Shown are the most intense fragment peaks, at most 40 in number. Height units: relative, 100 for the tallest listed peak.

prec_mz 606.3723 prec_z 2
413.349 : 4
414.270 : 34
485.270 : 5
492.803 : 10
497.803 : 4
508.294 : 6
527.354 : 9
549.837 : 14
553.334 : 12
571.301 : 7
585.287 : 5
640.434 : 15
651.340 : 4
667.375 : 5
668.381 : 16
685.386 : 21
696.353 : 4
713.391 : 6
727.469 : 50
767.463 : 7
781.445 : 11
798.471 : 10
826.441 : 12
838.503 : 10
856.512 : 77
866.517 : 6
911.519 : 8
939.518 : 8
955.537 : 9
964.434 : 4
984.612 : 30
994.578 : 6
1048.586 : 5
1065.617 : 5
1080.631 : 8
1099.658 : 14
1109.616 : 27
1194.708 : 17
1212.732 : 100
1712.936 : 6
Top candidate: INKESLLPVAK [99%]
Modifications: none
Precursor mass error: +1.3 ppm
Intensity explained: 54%
Bonds covered: 9 of 10
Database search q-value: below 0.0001
Organism: Homo sapiens
Neutral mass: 1210.730 Da
Ion assignments: y8 = 856.512, y7 = 727.469, y4 = 414.270, y9 = 984.612, b6 = 685.386, y6 = 640.434, y10++ = 549.837, b7-NH3 = 781.445, y8-H2O = 838.503, b7 = 798.471, y9++ = 492.803, y5 = 527.354, y10-H2O = 1080.631, b9 = 994.578, b6-H2O = 667.375, b10-NH3 = 1048.586, b10 = 1065.617, b4 = 485.270, b9++ = 497.803

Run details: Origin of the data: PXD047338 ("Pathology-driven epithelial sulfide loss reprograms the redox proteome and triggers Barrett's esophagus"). Species: Homo sapiens. The sample: material: esophageal biopsy. Digestion of the proteins employed trypsin. Source instrument: timsTOF Pro 2.